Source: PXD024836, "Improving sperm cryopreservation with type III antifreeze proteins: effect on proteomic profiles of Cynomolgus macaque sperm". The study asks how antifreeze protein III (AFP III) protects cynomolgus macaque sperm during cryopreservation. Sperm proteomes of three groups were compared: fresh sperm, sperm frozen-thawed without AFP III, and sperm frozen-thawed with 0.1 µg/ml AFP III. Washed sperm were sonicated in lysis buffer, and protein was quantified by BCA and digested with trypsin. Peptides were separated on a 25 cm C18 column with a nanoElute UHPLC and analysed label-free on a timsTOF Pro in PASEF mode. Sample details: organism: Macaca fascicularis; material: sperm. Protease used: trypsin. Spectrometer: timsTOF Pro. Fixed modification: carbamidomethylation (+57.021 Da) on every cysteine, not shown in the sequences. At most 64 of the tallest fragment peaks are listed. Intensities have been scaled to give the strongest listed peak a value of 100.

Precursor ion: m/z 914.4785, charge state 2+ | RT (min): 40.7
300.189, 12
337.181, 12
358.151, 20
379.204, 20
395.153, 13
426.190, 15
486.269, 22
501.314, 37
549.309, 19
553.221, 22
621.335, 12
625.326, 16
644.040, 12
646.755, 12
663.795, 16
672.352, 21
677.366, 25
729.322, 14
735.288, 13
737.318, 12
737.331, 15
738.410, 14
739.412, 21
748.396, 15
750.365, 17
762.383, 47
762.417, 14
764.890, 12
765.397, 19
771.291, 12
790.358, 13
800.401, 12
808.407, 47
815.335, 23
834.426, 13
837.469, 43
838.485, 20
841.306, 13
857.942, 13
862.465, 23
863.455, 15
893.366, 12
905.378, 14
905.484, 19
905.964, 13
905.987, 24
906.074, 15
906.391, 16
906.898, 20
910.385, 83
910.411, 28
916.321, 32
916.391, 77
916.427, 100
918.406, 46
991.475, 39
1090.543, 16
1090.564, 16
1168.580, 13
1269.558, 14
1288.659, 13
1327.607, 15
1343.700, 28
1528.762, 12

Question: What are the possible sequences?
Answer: LVSGQGPVVENAQGLGFR (0.99)

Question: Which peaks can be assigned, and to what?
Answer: 300.189 b3+, 379.204 y3+, 549.309 y5+, 621.335 b7-H2O+, 672.352 y13++, 677.366 y6+, 738.410 b8+, 748.396 y7+, 764.890 y15++, 765.397 y15++ isotope, 808.407 y16++, 837.469 b9+, 857.942 y17++, 905.484 parent-H2O++, 905.987 parent-NH3++, 991.475 y9+, 1090.564 y10+, 1343.700 y13+, 1528.762 y15+

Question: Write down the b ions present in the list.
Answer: b3, b8 and b9.

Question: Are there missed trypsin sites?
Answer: No missed sites.

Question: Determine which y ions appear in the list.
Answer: y3, y5, y6, y7, y9, y10, y13, y15, y16 and y17.